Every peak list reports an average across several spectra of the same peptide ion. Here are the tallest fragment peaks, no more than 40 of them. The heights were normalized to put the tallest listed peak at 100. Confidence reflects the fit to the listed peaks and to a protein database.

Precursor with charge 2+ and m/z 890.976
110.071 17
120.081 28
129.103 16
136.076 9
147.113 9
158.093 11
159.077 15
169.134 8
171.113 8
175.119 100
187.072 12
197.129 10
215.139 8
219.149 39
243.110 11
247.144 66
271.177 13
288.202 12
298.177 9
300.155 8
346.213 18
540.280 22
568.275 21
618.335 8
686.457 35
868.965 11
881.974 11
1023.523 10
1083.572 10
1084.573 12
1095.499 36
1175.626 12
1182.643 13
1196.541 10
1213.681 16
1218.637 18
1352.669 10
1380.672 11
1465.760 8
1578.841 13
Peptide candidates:
- VFVAEPSVEDTIAILR plus a sodium ion in place of a proton (+21.982 Da), site not determined	99%
Source protein: Chaperone protein ClpB (clpB, P63284) | Position in protein: 336-351
Matched peaks:
120.081: Imm-F
158.093: y1-NH3
171.113: int(VA)
175.119: y1
197.129: int(TI-H2O)
215.139: int(TI)
219.149: a2
247.144: b2
271.177: y2-NH3
288.202: y2
346.213: b3
540.280: a5
568.275: b5
686.457: y6
881.974: precursor-H2O^2
1095.499: b10
1196.541: b11
1213.681: y11
1352.669: a13
1380.672: b13

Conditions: Source species: Escherichia coli. Dissociation method: HCD.